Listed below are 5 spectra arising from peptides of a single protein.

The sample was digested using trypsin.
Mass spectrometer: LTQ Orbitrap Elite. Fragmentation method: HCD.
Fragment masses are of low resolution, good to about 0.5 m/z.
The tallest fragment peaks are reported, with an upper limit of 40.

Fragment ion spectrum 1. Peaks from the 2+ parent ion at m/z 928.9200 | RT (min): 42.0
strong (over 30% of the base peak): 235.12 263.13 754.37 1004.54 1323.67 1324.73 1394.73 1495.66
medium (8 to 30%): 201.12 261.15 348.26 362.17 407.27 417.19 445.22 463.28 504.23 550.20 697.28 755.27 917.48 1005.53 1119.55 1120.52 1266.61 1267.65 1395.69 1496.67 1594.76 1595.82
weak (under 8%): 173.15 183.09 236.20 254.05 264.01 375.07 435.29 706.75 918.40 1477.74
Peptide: YVVTAGFDSYGFSDSNK, probability 99%
Identified fragments:
a2: 235.12
y2: 261.15
b2: 263.13
y3: 348.26
b3: 362.17
a4: 435.29
y4-18 or b4-18: 445.22
y4 or b4: 463.28
y5: 550.20
y6: 697.28
y7: 754.37
y7 M+1: 755.27
y8: 917.48
y8 M+1: 918.40
y9: 1004.54
y9 M+1: 1005.53
y10: 1119.55
y10 M+1: 1120.52
y11: 1266.61
y11 M+1: 1267.65
y12: 1323.67
y12 M+1: 1324.73
y13 or b13: 1394.73
y14-18: 1477.74
y14: 1495.66
y14 M+1: 1496.67
y15: 1594.76
y15 M+1: 1595.82

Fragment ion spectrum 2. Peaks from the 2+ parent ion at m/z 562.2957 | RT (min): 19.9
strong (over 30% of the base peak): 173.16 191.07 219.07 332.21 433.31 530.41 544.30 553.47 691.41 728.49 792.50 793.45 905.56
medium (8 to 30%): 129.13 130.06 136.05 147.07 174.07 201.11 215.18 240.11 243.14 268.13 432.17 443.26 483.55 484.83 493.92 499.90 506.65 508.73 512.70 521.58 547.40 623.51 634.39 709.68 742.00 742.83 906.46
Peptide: M[Oxidation]ALTGGAM[Oxidation]LVK, probability 99%
Identified fragments:
y1-18: 129.13
y1-17: 130.06
y1: 147.07
a2: 191.07
b2-18: 201.11
b2: 219.07
b3: 332.21
b4: 433.31
b6: 547.40
parent-18(2+): 553.47
y6: 634.39
y7: 691.41
y8: 792.50
y8 M+1: 793.45
y9: 905.56
y9 M+1: 906.46

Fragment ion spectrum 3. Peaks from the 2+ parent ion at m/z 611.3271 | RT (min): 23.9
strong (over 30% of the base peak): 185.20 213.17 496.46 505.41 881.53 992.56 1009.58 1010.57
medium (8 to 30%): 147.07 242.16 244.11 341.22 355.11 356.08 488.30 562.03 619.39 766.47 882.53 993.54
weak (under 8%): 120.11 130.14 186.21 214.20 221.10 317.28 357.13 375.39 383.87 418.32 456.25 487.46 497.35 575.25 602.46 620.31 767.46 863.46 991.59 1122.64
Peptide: VIQDFNSTGIK, probability 99%
Identified fragments:
F immonium: 120.11
y1-17: 130.14
y1: 147.07
a2: 185.20
b2: 213.17
y2-18: 242.16
y5-18(2+): 244.11
y3: 317.28
b3: 341.22
y7(2+): 383.87
y4: 418.32
b4: 456.25
y5-18: 487.46
y5-17: 488.30
y9-18(2+): 496.46
y5: 505.41
y10(2+): 562.03
y6: 619.39
y6 M+1: 620.31
y7: 766.47
y7 M+1: 767.46
y8-18: 863.46
y8: 881.53
y8 M+1: 882.53
y9-18: 991.59
y9-17: 992.56
y9-17 M+1: 993.54
y9: 1009.58
y9 M+1: 1010.57
y10: 1122.64

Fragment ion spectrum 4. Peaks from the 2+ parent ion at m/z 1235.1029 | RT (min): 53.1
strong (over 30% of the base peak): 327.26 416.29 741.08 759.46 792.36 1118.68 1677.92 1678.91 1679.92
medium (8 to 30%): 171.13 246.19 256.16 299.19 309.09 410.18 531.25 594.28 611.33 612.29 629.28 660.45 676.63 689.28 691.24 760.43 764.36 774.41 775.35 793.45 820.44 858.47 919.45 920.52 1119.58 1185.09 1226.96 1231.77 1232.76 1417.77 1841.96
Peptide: TPGATSNYPYWIEMVVEDGIVK, probability 99%
Identified fragments:
a2: 171.13
y2: 246.19
b3: 256.16
a4: 299.19
b4-18: 309.09
b4: 327.26
b5-18: 410.18
y4: 416.29
y5: 531.25
b7-18: 611.33
b7-17: 612.29
b7: 629.28
y6: 660.45
y7: 759.46
y7 M+1: 760.43
a8: 764.36
b8-18: 774.41
b8: 792.36
b8 M+1: 793.45
y8: 858.47
y10: 1118.68
y10 M+1: 1119.58
parent-17(2+): 1226.96
y11: 1231.77
y11 M+1: 1232.76
y12: 1417.77
y14: 1677.92
y14 M+1: 1678.91

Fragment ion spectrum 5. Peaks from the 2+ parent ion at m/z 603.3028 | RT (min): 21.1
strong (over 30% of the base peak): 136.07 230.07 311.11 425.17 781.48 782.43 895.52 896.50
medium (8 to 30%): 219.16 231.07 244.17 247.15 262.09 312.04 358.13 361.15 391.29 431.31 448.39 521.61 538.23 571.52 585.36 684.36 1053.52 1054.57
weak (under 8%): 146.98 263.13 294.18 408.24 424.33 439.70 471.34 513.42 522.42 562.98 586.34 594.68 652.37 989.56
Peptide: YM[Oxidation]NPVNINPK, probability 99%
Identified fragments:
y2: 244.17
b2-17: 294.18
b2: 311.11
y3: 358.13
y7(2+): 391.29
b3-17: 408.24
b3: 425.17
y8(2+): 448.39
y4: 471.34
y5: 585.36
y5 M+1: 586.34
y6: 684.36
y7: 781.48
y7 M+1: 782.43
y8: 895.52
y8 M+1: 896.50

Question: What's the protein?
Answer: Ig-like, group 2 (Ccel_3406, B8I1Q9, Ruminiclostridium cellulolyticum).

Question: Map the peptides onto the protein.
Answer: TPGATSNYPYWIEMVVEDGIVK (197-218), MALTGGAMLVK (271-281), YMNPVNINPK (424-433), VIQDFNSTGIK (571-581), YVVTAGFDSYGFSDSNK (913-929).

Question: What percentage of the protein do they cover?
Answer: 7% (71 of 952 residues).